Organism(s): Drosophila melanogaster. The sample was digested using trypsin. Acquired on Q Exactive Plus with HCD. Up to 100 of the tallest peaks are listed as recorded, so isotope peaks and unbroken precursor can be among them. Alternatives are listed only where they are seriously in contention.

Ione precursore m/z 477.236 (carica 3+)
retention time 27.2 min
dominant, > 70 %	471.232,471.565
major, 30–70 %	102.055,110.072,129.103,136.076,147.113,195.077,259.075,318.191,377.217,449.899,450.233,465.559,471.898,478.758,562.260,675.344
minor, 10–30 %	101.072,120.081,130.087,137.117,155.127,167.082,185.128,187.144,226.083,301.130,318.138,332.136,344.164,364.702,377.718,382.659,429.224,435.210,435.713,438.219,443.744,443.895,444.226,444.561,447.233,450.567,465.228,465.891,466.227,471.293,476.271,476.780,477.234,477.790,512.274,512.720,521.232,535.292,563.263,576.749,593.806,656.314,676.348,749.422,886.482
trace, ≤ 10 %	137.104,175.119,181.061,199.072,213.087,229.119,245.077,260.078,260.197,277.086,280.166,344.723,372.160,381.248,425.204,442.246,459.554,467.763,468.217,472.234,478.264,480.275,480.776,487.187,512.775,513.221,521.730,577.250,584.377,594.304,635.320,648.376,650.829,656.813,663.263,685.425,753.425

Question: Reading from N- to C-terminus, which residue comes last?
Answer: It is lysine (K).

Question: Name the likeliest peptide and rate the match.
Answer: ENYHHTLM(+15.99)QIK
Estimated probability: 0.99

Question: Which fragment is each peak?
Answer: 101.07 = imm. Q | 102.06 = a1 | 110.07 = imm. H | 129.10 = y1-H2O | 130.09 = y1-NH3 | 136.08 = imm. Y | 147.11 = y1 | 226.08 = b2-H2O | 260.20 = y2 | 332.14 = b5-H2O(2+) | 382.66 = b6-H2O(2+) | 443.74 = y7(2+) | 471.23 = precursor-H2O(3+) | 471.29 = y4-CH4SO | 471.57 = precursor-H2O(3+)+i | 471.90 = precursor-H2O(3+)+2i | 472.23 = precursor-H2O(3+)+3i | 477.23 = precursor(3+) | 480.28 = y8-CH4SO(2+) | 480.78 = y8-CH4SO(2+)+i | 512.27 = y8(2+) | 512.72 = b8-H2O(2+) | 512.78 = y8(2+)+i | 513.22 = b8-H2O(2+)+i | 535.29 = y4 | 576.75 = b9-H2O(2+) | 577.25 = b9-H2O(2+)+i | 584.38 = y5-CH4SO | 593.81 = y9(2+) | 594.30 = y9(2+)+i | 648.38 = y5 | 650.83 = y10(2+) | 663.26 = b5-H2O | 685.43 = y6-CH4SO | 749.42 = y6 | 886.48 = y7

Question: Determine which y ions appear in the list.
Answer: y1, y2, y4, y5, y6, y7, y8, y9 and y10.

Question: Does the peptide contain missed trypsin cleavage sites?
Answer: No.

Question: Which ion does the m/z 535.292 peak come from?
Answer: m/z 535.292 = y4; the last 4 residues (MQIK), charge 1+.